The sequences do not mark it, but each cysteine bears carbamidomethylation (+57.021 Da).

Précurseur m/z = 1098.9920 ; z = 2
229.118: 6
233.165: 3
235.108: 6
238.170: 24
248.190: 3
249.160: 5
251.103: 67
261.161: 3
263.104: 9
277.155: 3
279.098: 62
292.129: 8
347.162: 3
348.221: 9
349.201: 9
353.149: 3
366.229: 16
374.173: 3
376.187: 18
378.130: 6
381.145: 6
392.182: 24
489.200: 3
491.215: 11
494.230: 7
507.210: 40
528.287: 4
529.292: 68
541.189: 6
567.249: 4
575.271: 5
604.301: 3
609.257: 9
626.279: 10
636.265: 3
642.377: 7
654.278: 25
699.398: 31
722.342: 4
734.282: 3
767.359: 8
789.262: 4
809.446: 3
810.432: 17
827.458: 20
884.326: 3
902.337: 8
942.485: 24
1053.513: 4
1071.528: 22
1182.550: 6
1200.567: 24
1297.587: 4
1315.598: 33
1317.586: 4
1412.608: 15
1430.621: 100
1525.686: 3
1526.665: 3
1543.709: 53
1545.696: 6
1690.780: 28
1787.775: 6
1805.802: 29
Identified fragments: 238.17 = y_2 +SK(+4.03) | 366.23 = y_3 +Q | 529.29 = y_4 +Y | 642.38 = y_5 +I | 699.40 = y_6 +G | 827.46 = y_7 +Q | 942.49 = y_8 +D | 1071.53 = y_9 +E | 1200.57 = y_10 +E | 1315.60 = y_11 +D | 1430.62 = y_12 +D | 1543.71 = y_13 +L | 1690.78 = y_14 +F | 1805.80 = y_15 +D | 279.10 = b_2 +DY | 392.18 = b_3 +L | 507.21 = b_4 +D | 654.28 = b_5 +F | 767.36 = b_6 +L | 348.22 = y_3-H2O | 349.20 = y_3-NH3 | 809.45 = y_7-H2O | 810.43 = y_7-NH3 | 1053.51 = y_9-H2O | 1182.55 = y_10-H2O | 1297.59 = y_11-H2O | 1412.61 = y_12-H2O | 1525.69 = y_13-H2O | 374.17 = b_3-H2O | 489.20 = b_4-H2O | 636.27 = b_5-H2O | 251.10 = a_2 | 626.28 = a_5 | 229.12 = internal-LD | 233.17 = internal-FL-CO | 235.11 = internal-DF-CO | 249.16 = internal-YL-CO | 261.16 = internal-FL | 263.10 = internal-DF | 277.16 = internal-YL | 292.13 = internal-YQ | 376.19 = internal-LDF | 491.22 = internal-DFLD
Call: DYLDFLDDEEDQGIYQSK(+4.03)
Match probability: 0.99
PTMs: a SILAC label on K18 | Formula: C96H133[2H]4N21O38 | Precursor error: +0.5 ppm | Explained intensity: 90% | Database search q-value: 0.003 | Protein match: DNA replication licensing factor MCM3 (MCM3, P25205) | Observed mass: 2195.969 Da | Order taken from the database: D1-Y2, S17-K18

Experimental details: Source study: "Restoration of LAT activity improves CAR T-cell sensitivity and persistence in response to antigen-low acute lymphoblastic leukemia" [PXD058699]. Taxonomy: Homo sapiens. Digestion protease: trypsin. Source instrument: Q Exactive HF-X. Fragment m/z values are singly charged equivalents where a charge could be assigned, and as recorded otherwise.